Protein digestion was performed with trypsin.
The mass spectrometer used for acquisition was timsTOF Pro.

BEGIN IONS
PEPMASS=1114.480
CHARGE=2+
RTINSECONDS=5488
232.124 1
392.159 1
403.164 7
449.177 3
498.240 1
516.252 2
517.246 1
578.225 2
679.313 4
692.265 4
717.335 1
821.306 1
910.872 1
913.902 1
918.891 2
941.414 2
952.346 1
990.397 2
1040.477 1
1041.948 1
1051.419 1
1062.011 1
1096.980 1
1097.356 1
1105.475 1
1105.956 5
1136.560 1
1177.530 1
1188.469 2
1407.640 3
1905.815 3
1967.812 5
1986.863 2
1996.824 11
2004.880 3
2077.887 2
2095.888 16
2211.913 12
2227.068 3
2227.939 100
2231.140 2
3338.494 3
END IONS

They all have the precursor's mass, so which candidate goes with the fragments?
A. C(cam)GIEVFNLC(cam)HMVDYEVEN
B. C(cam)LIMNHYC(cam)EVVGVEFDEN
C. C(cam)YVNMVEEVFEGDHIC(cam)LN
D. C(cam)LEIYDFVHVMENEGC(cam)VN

The peptide is C(cam)LEIYDFVHVMENEGC(cam)VN (D).

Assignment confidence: 0.99
Assigned peaks: {"392.159": "y_3", "403.164": "b_3", "449.177": "y_4", "498.240": "b_4-H2O", "516.252": "b_4", "578.225": "y_5", "679.313": "b_5", "692.265": "y_6", "821.306": "y_7", "918.891": "b_15^2", "941.414": "b_7", "952.346": "y_8", "990.397": "b_16-NH3^2", "1040.477": "b_8", "1051.419": "y_9", "1105.475": "prec-H2O^2", "1105.956": "prec-NH3^2", "1177.530": "b_9", "1188.469": "y_10", "1407.640": "b_11", "1996.824": "b_16", "2077.887": "b_17-H2O", "2095.888": "b_17", "2227.939": "prec"}